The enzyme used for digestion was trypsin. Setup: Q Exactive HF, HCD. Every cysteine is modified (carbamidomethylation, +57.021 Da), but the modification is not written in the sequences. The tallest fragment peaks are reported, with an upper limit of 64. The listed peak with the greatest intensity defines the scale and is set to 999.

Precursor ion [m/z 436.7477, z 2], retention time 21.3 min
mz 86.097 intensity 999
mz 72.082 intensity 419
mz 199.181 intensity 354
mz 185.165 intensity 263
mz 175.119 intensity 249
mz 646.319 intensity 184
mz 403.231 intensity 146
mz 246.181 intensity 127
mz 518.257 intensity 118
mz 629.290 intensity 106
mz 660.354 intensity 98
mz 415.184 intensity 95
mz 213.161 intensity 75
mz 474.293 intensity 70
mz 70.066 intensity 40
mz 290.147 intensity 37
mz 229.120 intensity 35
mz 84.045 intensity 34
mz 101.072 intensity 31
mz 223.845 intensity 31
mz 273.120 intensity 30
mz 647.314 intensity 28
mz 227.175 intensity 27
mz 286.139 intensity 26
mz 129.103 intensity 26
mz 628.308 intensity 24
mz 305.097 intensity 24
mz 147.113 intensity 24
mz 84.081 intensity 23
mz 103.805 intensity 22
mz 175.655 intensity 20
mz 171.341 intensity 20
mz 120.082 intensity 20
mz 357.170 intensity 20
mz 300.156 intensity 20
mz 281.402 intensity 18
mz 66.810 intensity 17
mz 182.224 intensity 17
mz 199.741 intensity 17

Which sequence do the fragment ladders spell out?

The precursor at m/z 436.7477, charge 2+, has a neutral mass of 871.481 Da.

Stepping through the y ions from the C-terminus, beginning from water plus a proton (19.018):
y1 175.119: +156.101 = R
y2 290.147: +115.028 = D
y3 403.231: +113.084 = L/I
y4 518.257: +115.026 = D
y5 646.319: +128.062 = Q
Step from the last y ion to MH+: 226.17 = maybe L/I + L/I

These singly charged ions give only part of the sequence: [226.17 Da]QDLDR. L = Leu or Ile.

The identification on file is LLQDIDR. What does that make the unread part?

LL weighs 226.168, for the gap of 226.17.
The whole peptide comes to 871.476 Da, against 871.481 measured.

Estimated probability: 98%
Matched peaks: 86.097 [imm L/I], 199.181 [a2], 175.119 [y1], 646.319 [y5], 403.231 [y3], 518.257 [y4], 629.290 [y5-NH3], 290.147 [y2], 229.120 [internal DI], 84.045 [imm Q-NH3], 101.072 [imm Q], 273.120 [y2-NH3], 227.175 [b2], 628.308 [y5-H2O]